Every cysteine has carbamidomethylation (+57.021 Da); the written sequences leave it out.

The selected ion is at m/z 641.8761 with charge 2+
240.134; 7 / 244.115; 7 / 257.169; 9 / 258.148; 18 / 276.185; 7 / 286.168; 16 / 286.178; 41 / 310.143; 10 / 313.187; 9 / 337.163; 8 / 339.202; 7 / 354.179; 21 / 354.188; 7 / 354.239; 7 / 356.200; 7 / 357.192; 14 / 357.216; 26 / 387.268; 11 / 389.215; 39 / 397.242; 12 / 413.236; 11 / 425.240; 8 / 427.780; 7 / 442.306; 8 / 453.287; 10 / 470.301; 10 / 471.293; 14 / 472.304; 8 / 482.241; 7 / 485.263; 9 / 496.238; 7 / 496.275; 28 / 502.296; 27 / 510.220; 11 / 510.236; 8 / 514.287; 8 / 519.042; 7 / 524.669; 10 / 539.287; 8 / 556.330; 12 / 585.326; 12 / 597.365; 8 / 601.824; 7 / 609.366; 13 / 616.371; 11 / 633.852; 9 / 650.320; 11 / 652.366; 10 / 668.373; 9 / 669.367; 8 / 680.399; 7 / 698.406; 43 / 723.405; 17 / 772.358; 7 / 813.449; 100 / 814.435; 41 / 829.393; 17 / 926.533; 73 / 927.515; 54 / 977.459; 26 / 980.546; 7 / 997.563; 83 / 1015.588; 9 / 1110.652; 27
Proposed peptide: TALAIDT[Dehydrated]IINQK
Confidence in the match: fair
Also possible: none found
Neutral mass: 1281.738 Da
Peak identities: 258.15 is y2-NH3, 286.18 is b3, 339.20 is b4-H2O, 357.22 is b4, 389.22 is y3, 425.24 is int(IDT[Dehydrated]I), 442.31 is a5, 470.30 is b5, 485.26 is y4-NH3, 502.30 is y4, 585.33 is b6, 668.37 is b7, 680.40 is y6-H2O, 813.45 is y7, 926.53 is y8, 980.55 is y9-NH3, 997.56 is y9, 1110.65 is y10

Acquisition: Proteins were subjected to digestion with trypsin. Analysis was carried out on timsTOF Pro.